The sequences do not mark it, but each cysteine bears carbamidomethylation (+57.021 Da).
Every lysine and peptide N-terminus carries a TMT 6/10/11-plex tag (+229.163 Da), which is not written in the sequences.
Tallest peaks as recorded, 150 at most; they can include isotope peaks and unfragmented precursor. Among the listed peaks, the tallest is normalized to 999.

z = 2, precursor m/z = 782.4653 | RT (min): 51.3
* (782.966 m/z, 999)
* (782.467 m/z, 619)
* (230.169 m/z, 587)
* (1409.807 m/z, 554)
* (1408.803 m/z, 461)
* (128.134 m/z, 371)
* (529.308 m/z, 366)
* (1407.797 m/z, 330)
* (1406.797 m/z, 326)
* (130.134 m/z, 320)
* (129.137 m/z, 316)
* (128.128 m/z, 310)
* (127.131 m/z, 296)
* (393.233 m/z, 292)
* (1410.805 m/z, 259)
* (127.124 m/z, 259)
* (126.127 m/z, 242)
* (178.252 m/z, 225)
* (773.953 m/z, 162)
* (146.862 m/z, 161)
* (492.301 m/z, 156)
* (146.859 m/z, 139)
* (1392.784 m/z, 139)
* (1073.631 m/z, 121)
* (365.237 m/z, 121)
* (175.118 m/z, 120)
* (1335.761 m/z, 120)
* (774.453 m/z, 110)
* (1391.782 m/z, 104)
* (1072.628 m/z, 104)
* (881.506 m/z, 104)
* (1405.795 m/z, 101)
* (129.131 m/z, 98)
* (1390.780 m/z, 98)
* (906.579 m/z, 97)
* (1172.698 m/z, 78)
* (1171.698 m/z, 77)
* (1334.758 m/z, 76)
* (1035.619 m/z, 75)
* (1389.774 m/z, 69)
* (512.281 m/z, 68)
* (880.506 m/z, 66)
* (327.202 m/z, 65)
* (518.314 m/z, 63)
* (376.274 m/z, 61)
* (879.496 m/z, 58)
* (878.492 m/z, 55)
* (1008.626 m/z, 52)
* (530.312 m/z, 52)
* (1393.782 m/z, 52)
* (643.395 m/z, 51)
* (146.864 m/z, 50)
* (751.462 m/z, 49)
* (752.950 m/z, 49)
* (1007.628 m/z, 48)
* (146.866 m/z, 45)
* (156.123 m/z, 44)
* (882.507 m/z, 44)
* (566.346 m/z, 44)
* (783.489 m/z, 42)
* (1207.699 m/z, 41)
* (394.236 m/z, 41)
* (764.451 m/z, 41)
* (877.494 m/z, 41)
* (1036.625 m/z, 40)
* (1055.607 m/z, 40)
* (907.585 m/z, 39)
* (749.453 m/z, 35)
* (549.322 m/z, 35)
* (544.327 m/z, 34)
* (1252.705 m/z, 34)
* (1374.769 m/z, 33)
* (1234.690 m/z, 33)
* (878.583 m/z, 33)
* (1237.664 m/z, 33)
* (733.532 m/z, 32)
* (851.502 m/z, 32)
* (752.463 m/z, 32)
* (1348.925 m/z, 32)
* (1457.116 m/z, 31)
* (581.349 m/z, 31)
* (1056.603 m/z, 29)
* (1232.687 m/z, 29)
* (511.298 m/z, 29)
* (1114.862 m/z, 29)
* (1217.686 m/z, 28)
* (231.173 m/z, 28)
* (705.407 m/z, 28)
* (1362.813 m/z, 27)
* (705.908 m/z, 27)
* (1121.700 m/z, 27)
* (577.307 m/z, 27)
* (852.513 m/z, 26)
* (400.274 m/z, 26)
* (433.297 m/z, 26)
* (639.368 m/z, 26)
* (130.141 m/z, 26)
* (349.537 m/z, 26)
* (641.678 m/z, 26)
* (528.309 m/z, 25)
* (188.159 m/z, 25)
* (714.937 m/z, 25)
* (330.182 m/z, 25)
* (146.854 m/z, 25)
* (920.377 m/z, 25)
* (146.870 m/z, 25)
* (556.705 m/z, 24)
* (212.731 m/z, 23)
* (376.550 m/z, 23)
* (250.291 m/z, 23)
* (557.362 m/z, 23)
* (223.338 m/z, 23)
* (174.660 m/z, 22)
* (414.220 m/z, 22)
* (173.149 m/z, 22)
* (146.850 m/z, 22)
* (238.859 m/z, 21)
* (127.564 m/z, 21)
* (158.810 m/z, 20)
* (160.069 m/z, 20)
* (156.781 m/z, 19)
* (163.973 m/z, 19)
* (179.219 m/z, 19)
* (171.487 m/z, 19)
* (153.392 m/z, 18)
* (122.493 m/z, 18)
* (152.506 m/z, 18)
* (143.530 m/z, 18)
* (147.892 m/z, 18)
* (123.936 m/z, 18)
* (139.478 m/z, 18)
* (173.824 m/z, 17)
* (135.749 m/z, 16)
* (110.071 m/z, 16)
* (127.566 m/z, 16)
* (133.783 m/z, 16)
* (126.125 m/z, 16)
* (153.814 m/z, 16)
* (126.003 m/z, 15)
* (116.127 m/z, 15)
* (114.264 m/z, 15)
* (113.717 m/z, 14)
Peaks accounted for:
reporter ion 126.125
reporter ion 126.127
reporter ion 127.124
reporter ion 127.131
reporter ion 128.128
reporter ion 128.134
reporter ion 129.131
reporter ion 129.137
reporter ion 130.134
reporter ion 130.141
y1 175.118
cleaved tag 230.169
cleaved tag 13C 231.173
a1 365.237
b1 393.233
b1 13C 394.236
b2 492.301
y5-H2O 511.298
y5-NH3 512.281
b5²⁺ 518.314
y8-NH3²⁺ 528.309
y5 529.308
y5 13C 530.312
internal-GKE 544.327
b3 549.322
internal-VGKE 643.395
precursor-NH3²⁺ 773.953
precursor-NH3²⁺ 13C 774.453
precursor²⁺ 782.467
precursor²⁺ 13C 782.966
a4 878.583
b4 906.579
b4 13C 907.585
a5 1007.628
a5 13C 1008.626
b5 1035.619
b5 13C 1036.625
y8-NH3 1055.607
y8-NH3 13C 1056.603
y8 1072.628
y8 13C 1073.631
y9 1171.698
y9 13C 1172.698
Hits:
1) YVGKEPSGLR [99%]
Elemental formula: C65[13C]8H120N16[15N]2O19
Explained intensity: 55%
Backbone bonds with an ion: 6 of 9
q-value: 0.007
Measured neutral mass: 1562.916 Da
Stretches of unproven order: P6-L9

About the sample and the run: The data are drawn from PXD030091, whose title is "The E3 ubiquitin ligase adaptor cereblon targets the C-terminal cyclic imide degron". The study's record names Homo sapiens and Bos taurus. The sample: strain: MM.1S; material: cultured cells; extract: tryptic peptides, high-pH reversed-phase fraction; fraction: 14. The peptides result from digestion with trypsin. Spectra were acquired by HCD fragmentation; the instrument was Orbitrap Fusion Lumos.